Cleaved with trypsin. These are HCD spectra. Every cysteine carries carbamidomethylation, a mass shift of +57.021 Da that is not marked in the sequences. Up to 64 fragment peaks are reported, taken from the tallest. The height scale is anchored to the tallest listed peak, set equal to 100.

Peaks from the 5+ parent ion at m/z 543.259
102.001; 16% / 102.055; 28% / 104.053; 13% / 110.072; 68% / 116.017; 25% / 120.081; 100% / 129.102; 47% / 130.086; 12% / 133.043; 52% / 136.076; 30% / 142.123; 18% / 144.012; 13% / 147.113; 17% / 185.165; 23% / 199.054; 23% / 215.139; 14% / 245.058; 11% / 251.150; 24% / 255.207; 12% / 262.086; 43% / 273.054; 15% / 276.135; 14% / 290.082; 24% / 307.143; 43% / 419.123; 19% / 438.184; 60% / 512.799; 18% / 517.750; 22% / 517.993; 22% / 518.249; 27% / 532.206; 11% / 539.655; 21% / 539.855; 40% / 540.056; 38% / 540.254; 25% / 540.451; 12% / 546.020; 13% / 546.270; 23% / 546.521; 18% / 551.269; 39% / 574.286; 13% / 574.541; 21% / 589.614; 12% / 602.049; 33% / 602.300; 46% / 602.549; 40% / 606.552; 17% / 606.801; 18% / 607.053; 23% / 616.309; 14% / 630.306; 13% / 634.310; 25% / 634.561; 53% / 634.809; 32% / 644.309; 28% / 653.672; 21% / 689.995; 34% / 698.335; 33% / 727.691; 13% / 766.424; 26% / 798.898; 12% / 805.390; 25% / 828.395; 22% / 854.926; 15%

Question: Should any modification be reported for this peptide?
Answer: No.

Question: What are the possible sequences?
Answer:
1. CEELLHFQASQREEKEFLMCK | secure, 99%

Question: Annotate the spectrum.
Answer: immonium F (120.081); immonium H (110.072); y3 (438.184); a1 (133.043); y1-H2O (129.102); y2 (307.143); a2 (262.086); parent-NH3 5+ (539.855); y4 (551.269); parent-NH3 5+ M+1 (540.056); y16 3+ (689.995); y5 (698.335); y15 3+ (644.309); immonium E (102.055); parent-NH3 5+ M+2 (540.254); b2 (290.082); int. LH (251.150); y13 2+ (828.395); parent-H2O 5+ (539.655); b3 (419.123); y1 (147.113); y4 2+ (276.135); immonium M (104.053); y17 3+ (727.691); parent-NH3 5+ M+3 (540.451); y1-NH3 (130.086); b4 (532.206)

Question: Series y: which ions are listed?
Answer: y1, y2, y3, y4, y5, y13, y15, y16 and y17.